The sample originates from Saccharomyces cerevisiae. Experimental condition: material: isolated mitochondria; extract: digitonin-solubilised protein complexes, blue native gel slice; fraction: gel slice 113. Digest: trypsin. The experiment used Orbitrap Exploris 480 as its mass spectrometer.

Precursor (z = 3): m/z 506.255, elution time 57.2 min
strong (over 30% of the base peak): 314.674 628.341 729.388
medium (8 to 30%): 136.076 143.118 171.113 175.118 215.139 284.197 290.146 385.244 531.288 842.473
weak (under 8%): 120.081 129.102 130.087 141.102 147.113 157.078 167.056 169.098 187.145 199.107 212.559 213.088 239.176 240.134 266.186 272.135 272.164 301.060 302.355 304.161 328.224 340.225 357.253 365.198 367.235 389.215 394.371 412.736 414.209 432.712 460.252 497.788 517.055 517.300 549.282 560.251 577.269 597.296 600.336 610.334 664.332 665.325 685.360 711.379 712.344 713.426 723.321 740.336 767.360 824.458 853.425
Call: QREYYLM[Oxidation]EQLK
How sure: 90%
PTMs: oxidation on M7
Calculated monoisotopic mass: 1515.7392 Da
Intensity explained: 13%
Cleavages seen: 6 of 10
Protein match: Lon protease homolog, mitochondrial (PIM1, P36775)
Position in protein: 501-511
Protein's organism: Saccharomyces cerevisiae
Order not fixed by the main ion series: Q1-E3, E8-L10
Interpreted peaks: {"y1": 147.113, "y4": 517.300, "y5": 664.332, "y6++": 389.215, "b3": 414.209, "b4": 577.269, "b5": 740.336, "b6": 853.425, "y1-H2O": 129.102, "y1-NH3": 130.087, "y5-CH4SO": 600.336, "b4-NH3": 560.251, "b5-NH3": 723.321, "a5": 712.344, "immonium Y": 136.076}